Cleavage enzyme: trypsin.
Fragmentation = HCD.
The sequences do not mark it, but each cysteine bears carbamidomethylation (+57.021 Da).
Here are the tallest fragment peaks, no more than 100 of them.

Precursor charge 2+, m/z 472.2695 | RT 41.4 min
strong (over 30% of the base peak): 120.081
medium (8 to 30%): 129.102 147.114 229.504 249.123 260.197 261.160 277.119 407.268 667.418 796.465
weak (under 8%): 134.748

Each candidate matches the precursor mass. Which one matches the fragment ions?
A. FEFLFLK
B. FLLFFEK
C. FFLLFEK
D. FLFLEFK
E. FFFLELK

A, peptide FEFLFLK. b and y ions matched in the spectrum: 6 for A, 3 for B, 2 for C, 3 for D and 3 for E.

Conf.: confident
Peak identities:
  120.081 immonium F
  129.102 y1-H2O
  147.114 y1
  249.123 a2
  260.197 y2
  261.160 internal FL
  277.119 b2
  407.268 y3
  667.418 y5
  796.465 y6